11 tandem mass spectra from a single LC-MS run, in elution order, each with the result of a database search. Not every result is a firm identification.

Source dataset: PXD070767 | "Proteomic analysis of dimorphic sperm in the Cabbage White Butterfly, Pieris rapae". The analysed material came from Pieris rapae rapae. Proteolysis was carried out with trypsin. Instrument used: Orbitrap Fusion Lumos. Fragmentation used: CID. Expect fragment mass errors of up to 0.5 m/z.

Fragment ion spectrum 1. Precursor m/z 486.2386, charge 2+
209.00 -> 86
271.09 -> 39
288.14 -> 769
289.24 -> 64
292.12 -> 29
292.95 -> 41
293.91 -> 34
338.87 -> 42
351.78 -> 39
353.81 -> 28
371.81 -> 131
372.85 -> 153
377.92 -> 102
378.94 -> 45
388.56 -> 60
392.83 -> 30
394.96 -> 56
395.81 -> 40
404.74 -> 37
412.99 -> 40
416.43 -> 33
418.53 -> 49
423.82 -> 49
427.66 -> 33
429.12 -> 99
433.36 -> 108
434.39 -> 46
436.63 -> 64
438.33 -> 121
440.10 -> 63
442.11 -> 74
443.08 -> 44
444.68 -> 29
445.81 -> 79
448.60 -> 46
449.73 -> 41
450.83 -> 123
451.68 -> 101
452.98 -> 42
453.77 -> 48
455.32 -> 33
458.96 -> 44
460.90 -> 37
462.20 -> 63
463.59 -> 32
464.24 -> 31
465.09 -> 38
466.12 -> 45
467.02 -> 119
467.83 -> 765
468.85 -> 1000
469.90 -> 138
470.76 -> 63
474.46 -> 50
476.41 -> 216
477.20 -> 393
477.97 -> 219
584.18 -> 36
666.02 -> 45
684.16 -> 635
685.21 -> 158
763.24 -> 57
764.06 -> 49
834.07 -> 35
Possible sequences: unassigned

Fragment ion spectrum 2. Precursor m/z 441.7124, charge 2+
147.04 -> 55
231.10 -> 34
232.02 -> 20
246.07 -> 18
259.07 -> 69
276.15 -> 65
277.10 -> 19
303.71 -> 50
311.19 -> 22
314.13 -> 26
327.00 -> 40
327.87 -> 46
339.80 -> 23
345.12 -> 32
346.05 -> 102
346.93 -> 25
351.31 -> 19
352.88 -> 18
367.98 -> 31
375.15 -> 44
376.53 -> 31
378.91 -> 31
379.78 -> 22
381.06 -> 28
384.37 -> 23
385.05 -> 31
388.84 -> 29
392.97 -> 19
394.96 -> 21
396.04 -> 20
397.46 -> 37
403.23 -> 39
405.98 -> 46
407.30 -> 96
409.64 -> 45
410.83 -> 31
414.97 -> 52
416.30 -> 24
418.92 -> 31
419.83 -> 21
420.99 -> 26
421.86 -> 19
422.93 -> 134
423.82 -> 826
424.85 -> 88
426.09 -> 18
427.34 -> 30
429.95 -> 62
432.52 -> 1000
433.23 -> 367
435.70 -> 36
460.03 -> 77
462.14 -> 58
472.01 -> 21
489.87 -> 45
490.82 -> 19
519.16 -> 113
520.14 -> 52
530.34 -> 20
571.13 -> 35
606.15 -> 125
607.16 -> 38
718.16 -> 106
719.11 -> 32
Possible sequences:
1. EFSGSVEK (90%)
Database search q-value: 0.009
Fragment ions:
ion	m/z
y1	147.04
y2	276.15
y3	375.15
y4	462.14
y5	519.16
y6	606.15
b3-H2O	346.05
b7-H2O	718.16
p-H2O++	432.52
y5 isotope	520.14
b7-H2O isotope	719.11

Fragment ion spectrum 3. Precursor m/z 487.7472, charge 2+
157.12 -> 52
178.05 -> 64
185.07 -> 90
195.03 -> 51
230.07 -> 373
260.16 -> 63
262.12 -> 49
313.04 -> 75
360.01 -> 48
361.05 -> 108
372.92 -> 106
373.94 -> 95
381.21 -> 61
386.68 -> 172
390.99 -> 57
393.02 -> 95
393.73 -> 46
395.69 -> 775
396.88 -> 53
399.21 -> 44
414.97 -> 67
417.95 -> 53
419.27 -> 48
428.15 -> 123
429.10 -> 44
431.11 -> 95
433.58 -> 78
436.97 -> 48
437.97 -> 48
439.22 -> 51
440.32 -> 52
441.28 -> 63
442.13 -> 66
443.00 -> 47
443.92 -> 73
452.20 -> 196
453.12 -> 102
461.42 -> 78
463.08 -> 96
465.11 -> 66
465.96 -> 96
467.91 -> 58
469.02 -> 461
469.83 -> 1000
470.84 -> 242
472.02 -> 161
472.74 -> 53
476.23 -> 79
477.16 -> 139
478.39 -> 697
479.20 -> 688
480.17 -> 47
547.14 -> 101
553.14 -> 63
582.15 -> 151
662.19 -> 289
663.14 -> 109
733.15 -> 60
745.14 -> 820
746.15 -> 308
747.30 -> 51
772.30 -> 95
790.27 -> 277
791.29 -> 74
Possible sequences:
1. ALQDGEVSR (75%)
Fragment ions:
ion	m/z
y2	262.12
y3	361.05
y5	547.14
y6	662.19
y7	790.27
y7++	395.69
y8++	452.20
b2	185.07
b3	313.04
b4	428.15
y7-H2O or a8	772.30
p-H2O++	478.39
b4 isotope	429.10
y6 isotope	663.14
y7 isotope	791.29

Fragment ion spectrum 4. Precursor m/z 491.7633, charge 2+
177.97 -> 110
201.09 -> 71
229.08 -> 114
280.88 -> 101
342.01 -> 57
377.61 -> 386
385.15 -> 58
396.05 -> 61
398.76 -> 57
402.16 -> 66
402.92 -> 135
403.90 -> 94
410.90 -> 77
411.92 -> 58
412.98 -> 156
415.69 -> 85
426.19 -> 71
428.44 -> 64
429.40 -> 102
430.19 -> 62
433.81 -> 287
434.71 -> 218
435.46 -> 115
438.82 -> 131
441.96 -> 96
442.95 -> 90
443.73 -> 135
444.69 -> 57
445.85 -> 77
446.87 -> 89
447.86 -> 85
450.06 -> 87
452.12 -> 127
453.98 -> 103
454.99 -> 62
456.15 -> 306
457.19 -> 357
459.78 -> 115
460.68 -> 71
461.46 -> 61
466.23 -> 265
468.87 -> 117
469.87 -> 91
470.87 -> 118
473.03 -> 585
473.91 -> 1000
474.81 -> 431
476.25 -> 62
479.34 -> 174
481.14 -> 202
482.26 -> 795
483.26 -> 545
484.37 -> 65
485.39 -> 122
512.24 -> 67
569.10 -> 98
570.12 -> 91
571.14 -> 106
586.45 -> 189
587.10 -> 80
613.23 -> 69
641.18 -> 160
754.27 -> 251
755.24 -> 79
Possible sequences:
1. LDIEVHEK (50%)
Fragment ions:
ion	m/z
y3	412.98
y4	512.24
y5	641.18
y6	754.27
y6++	377.61
b2	229.08
b3	342.01
y3-NH3	396.05
a2	201.09
p-H2O++	482.26
y6 isotope	755.24

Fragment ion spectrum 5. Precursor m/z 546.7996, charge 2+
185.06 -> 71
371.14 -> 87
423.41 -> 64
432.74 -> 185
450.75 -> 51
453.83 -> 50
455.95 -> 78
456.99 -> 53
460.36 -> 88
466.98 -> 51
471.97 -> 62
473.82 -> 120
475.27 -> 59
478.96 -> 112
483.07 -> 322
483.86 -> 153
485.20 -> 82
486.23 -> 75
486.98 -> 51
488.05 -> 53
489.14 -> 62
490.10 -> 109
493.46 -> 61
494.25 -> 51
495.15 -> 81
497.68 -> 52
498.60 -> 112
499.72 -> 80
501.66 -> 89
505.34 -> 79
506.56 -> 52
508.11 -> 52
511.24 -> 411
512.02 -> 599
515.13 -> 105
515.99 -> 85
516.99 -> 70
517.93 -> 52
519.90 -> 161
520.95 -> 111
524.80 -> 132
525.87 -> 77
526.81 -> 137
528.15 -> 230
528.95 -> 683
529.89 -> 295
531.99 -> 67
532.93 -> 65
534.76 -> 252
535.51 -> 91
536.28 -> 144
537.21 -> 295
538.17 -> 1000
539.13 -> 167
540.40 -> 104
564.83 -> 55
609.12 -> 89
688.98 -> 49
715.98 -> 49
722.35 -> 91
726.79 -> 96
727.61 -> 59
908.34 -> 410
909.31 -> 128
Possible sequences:
1. IAGEIDAIYK (80%)
Fragment ions:
ion	m/z
y3	423.41
y5	609.12
y6	722.35
y8	908.34
b2	185.06
b4	371.14
p-H2O++	538.17
y8 isotope	909.31

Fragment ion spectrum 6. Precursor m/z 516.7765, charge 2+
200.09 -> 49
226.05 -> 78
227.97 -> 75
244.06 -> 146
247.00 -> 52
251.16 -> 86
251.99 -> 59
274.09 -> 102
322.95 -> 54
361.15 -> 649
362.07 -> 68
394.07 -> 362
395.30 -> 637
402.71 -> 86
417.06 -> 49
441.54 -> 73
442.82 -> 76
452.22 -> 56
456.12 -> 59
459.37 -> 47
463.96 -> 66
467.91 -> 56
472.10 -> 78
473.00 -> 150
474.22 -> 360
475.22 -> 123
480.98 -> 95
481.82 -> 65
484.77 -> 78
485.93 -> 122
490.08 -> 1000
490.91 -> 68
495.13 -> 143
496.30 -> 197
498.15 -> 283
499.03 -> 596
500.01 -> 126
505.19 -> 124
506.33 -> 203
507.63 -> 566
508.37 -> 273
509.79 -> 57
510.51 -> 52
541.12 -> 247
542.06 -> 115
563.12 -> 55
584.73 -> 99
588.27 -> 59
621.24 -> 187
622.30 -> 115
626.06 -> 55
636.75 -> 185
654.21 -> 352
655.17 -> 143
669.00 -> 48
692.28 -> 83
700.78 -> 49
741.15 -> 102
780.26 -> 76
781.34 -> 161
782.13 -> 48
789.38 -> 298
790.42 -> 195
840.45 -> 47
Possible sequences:
1. ENPAFLSVR (99%)
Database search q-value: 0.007
Fragment ions:
ion	m/z
y2	274.09
y3	361.15
y4	474.22
y5	621.24
y6	692.28
y7	789.38
y7++	395.30
y8++	452.22
b2	244.06
b2-H2O	226.05
b4-H2O	394.07
b5-H2O	541.12
b6-H2O	654.21
b8-H2O	840.45
p-H2O++	507.63
y3 isotope	362.07
y4 isotope	475.22
b5-H2O isotope	542.06
b6-H2O isotope	655.17
y7 isotope	790.42

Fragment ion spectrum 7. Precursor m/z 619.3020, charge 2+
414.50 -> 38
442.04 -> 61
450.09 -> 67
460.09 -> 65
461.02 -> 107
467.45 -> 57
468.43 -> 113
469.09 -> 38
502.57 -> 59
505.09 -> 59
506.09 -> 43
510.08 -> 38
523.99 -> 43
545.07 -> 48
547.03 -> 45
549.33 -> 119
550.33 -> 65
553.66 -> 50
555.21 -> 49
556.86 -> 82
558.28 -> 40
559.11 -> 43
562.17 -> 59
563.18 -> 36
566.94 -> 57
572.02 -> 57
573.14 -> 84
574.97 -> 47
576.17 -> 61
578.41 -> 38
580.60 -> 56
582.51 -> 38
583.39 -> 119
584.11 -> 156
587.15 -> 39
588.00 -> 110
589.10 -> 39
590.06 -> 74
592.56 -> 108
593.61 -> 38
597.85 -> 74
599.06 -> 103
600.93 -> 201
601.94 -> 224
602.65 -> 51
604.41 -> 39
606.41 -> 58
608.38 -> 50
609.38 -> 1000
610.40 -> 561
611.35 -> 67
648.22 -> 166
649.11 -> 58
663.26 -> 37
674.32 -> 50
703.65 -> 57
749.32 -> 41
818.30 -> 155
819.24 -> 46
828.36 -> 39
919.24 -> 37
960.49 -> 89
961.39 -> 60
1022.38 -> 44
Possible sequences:
1. TNGFGIVVC(cam)DR (60%)
Fragment ions:
ion	m/z
y3	450.09
y4	549.33
y5	648.22
y7	818.30
y9	1022.38
b5-NH3	460.09
b6-NH3	573.14
y5 isotope	649.11
y7 isotope	819.24

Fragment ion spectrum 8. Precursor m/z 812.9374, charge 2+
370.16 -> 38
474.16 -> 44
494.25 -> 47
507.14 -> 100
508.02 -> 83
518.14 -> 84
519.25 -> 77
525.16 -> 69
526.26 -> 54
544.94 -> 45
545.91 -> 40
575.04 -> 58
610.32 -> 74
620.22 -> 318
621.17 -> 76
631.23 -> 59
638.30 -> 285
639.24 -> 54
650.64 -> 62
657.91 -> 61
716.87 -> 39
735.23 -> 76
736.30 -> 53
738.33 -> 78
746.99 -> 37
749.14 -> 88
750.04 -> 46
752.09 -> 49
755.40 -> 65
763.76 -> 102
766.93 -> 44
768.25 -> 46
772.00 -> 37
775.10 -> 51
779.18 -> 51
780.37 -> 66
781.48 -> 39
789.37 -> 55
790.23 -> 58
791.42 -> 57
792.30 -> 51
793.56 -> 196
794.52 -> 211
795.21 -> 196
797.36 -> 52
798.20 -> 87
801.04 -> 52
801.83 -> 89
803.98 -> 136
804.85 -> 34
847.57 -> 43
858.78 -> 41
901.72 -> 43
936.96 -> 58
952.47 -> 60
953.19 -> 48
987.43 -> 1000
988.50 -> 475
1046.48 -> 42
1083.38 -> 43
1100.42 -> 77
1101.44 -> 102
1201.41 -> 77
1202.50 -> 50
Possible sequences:
1. FYLTLPDGSLPVFR (90%)
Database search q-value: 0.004
Fragment ions:
ion	m/z
y4	518.14
y5	631.23
y9	987.43
y10	1100.42
b4	525.16
b5	638.30
b6	735.23
b4-H2O	507.14
b5-H2O	620.22
p-H2O++	803.98
b5-H2O isotope	621.17
b5 isotope	639.24
y9 isotope	988.50

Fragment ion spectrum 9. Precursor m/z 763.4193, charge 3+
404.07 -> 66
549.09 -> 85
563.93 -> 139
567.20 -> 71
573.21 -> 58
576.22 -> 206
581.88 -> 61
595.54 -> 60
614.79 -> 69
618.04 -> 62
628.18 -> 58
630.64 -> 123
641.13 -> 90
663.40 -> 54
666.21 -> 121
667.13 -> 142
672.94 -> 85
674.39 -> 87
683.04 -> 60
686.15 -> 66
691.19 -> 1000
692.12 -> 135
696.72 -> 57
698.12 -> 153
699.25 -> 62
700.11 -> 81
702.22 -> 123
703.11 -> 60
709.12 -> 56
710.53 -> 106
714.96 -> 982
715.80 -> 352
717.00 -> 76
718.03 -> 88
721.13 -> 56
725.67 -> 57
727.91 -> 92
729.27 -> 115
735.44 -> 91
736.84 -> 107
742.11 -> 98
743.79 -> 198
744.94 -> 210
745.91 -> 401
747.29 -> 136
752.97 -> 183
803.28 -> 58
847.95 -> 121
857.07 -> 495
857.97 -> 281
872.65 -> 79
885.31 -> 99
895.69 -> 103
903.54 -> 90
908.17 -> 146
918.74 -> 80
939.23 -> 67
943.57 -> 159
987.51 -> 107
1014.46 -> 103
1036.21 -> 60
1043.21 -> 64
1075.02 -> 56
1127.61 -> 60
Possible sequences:
1. IFMALPGMTVTPIITNIATQR (70%)
Fragment ions:
ion	m/z
y6	702.22
y7	803.28
y10++	563.93
y16++	857.07
y19++	1014.46
b5	576.22
b11++	581.88
b12++	630.64
b14++	743.79
y6 isotope	703.11

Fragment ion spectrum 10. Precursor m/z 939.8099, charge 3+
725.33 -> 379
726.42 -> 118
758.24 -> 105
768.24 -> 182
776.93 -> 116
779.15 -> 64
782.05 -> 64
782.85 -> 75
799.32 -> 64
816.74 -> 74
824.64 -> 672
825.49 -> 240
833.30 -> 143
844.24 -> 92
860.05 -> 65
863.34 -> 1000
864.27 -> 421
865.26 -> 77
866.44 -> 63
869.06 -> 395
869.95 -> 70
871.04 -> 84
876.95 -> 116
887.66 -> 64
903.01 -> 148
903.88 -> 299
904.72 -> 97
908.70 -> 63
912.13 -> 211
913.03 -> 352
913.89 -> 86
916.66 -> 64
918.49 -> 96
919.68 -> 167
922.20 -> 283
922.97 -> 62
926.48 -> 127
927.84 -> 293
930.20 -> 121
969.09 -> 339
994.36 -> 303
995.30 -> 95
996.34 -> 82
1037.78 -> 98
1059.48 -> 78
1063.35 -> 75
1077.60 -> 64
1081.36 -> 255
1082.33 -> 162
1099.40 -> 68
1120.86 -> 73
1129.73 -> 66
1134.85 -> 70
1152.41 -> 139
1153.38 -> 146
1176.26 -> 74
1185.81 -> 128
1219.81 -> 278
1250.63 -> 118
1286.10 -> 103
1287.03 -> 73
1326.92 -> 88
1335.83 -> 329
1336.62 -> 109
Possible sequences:
1. IPSSINIPLNTVSDTLASMPDDEFLK (60%)
Fragment ions:
ion	m/z
y7	863.34
y8	994.36
y9	1081.36
y10	1152.41
b7	725.33
b15++	776.93
b16++	833.30
b17++	869.06
b25++	1335.83
y9-H2O	1063.35
b9-NH3	918.49
b16-H2O++	824.64
b17-H2O++	860.05
b19-H2O++	969.09
y7 isotope	864.27
y8 isotope	995.30
y9 isotope	1082.33

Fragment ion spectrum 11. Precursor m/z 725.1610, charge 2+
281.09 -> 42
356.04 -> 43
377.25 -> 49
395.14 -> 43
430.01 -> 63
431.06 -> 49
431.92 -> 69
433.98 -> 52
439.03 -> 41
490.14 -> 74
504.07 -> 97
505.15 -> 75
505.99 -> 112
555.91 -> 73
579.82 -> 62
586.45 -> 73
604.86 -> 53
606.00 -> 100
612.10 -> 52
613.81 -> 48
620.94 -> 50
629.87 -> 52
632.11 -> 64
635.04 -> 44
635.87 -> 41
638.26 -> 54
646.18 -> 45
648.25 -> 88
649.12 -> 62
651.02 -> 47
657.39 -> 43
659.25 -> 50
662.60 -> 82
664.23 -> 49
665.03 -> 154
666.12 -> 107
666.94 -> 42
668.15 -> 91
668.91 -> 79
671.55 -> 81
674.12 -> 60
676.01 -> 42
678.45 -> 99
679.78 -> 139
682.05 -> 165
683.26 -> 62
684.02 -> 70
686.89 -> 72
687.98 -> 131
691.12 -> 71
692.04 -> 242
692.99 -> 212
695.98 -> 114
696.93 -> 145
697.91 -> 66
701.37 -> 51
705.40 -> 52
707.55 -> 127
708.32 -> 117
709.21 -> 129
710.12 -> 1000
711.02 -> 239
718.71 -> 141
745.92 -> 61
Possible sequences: none found